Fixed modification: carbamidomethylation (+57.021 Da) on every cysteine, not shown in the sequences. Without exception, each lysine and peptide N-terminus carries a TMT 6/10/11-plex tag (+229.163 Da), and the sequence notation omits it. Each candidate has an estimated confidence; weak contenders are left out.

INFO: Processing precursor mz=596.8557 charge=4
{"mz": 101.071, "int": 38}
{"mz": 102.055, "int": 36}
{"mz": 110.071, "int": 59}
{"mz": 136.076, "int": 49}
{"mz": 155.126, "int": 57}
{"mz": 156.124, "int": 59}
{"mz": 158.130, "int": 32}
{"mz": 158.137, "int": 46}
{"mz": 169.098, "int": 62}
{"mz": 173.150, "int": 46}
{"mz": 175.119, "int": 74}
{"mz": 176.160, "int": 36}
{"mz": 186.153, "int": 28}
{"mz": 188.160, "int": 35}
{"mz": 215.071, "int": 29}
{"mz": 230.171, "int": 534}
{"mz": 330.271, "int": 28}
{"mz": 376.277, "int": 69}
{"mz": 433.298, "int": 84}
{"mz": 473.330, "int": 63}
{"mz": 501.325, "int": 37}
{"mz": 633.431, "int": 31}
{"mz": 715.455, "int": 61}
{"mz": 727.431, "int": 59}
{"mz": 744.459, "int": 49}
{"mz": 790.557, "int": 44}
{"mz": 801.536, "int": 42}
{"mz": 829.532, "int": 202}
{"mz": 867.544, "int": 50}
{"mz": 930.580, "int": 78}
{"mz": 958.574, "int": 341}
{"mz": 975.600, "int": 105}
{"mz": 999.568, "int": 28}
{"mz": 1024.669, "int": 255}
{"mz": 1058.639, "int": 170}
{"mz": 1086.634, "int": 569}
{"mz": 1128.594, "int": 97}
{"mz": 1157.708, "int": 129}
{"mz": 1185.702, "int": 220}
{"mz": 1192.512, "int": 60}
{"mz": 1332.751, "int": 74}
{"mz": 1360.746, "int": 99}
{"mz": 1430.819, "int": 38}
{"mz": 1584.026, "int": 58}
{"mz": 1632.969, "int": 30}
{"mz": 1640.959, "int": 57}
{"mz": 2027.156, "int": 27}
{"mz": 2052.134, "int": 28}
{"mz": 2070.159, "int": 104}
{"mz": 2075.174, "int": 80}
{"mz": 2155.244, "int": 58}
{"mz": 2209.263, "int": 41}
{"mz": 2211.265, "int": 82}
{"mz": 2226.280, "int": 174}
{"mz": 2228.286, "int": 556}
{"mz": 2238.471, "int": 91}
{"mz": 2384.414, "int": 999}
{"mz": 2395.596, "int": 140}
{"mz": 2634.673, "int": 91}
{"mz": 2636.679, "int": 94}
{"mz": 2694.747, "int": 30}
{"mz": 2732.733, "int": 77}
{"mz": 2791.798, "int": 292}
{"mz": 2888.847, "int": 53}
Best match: ASLSRPLNYEPHKGK, probability 90%
Mods: only the fixed ones
Formula: C99[13C]12H181N26[15N]3O28
Precursor error: -0.3 ppm
Share of listed intensity explained: 35%
Bonds covered: 7 of 14
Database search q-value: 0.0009
Protein's organism: Homo sapiens
Fragment matches:
imm E	102.06
imm H	110.07
imm Y	136.08
cleaved tag	230.17
y1	376.28
y2	433.30
a3	473.33
b3	501.33
b5-NH3	727.43
b5	744.46
y3	790.56
y5	1024.67
a10	1332.75
b10	1360.75
y8	1430.82
y10	1640.96
parent	2384.41

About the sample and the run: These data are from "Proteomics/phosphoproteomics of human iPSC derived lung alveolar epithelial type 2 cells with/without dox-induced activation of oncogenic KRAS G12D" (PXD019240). Species sampled: Homo sapiens. Sample conditions: strain: iPSC line with NKX2-1 GFP and SFTPC tdTomato reporters; material: iPSC-derived alveolar epithelial type 2 cells; genotype: doxycycline-inducible KRAS G12D in AAVS1; extract: whole proteome; tmt mix: doxycycline vs vehicle. Enzyme: trypsin. The data come from Q Exactive HF-X. Charge deconvolution was applied to those fragments whose charge was readable.